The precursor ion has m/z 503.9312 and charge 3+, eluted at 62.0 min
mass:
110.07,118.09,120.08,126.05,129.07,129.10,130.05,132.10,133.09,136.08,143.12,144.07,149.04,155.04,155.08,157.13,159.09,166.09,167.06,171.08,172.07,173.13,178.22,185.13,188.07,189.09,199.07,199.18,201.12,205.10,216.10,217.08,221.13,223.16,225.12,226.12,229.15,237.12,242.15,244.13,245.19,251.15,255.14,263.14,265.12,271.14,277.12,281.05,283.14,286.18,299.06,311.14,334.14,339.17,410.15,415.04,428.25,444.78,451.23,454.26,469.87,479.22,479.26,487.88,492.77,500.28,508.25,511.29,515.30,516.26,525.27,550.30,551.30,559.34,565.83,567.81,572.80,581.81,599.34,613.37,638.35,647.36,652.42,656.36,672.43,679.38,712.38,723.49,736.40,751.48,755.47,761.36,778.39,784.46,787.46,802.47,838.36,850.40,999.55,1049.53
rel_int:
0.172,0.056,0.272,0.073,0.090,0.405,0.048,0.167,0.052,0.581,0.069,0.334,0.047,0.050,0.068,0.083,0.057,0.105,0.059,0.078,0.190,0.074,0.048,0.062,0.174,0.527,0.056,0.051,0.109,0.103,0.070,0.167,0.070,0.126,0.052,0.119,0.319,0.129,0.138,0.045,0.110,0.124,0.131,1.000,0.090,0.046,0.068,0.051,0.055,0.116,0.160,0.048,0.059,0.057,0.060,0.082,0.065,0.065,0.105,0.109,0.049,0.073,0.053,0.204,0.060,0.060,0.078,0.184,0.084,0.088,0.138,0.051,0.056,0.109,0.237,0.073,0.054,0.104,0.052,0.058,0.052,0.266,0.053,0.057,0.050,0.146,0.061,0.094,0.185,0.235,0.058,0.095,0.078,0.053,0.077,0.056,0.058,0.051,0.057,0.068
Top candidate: DTYTNKDLDKALL
Estimated confidence: 0.99
Explained intensity: 22%
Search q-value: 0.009
Organism: Homo sapiens
Observed mass: 1508.772 Da
What each peak is:
  132.10 y1
  136.08 imm. Y
  189.09 a2
  199.07 b2-H2O
  217.08 b2
  245.19 y2
  428.25 internal-LDKA
  515.30 y9 2+
  559.34 y5
  565.83 y10 2+
  638.35 y11-H2O 2+
  647.36 y11 2+
  672.43 y6
  787.46 y7
  838.36 b7

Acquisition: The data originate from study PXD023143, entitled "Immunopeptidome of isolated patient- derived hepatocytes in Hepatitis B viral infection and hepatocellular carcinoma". Species: Homo sapiens. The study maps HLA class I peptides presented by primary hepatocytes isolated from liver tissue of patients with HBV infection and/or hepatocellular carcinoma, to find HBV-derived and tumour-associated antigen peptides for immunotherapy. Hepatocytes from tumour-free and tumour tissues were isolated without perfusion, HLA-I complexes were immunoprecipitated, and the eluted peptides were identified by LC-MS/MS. Recorded for this sample: extract: HLA-I bound peptides (immunoprecipitation). The analysis was done without digesting the sample with a protease. Instrument: Orbitrap Fusion Lumos (fragmentation by HCD).